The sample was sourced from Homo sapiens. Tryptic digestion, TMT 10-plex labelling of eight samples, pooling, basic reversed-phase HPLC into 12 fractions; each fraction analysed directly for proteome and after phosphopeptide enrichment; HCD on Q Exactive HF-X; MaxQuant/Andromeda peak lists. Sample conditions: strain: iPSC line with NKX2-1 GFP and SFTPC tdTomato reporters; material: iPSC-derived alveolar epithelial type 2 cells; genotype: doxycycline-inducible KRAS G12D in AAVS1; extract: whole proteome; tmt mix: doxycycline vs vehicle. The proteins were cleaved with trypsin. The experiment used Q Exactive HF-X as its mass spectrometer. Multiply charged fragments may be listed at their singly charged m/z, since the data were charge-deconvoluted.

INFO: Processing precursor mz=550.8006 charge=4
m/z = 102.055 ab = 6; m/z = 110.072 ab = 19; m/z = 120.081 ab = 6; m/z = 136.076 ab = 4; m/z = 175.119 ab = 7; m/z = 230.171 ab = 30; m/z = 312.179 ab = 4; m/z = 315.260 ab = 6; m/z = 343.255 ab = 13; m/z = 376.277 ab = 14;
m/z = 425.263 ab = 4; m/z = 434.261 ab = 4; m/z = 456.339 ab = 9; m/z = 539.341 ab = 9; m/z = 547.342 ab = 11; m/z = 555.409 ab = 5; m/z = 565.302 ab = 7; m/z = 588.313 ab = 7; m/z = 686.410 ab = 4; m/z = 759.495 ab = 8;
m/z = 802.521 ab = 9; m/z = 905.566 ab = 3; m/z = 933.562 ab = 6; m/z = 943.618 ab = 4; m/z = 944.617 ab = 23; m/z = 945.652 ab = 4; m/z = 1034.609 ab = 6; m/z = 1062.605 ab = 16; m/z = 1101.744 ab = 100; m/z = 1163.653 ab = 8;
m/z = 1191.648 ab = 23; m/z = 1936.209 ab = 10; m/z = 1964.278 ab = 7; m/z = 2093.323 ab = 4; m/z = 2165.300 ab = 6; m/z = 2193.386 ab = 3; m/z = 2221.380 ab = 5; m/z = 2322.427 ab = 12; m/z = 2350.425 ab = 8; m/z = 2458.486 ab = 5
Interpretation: [TMT6plex]-K[TMT6plex]SQMEEVQDELIHR
Probability correct: 99%
PTMs: a TMT 6/10/11-plex tag on the N-terminus and a TMT 6/10/11-plex tag on K1
Chemical formula: C88[13C]8H160N24[15N]2O30S
Theoretical neutral mass: 2199.1723 Da
Backbone bonds with an ion: 7 of 13
Source protein: Epidermal growth factor receptor kinase substrate 8 (EPS8, Q12929)
Residues: 684-697
Ions assigned: 102.055: immonium E, 110.072: immonium H, 175.119: y1, 230.171: cleaved tag, 312.179: y2, 425.263: y3, 802.521: b3, 905.566: a4, 933.562: b4, 1034.609: a5, 1062.605: b5, 1163.653: a6, 1191.648: b6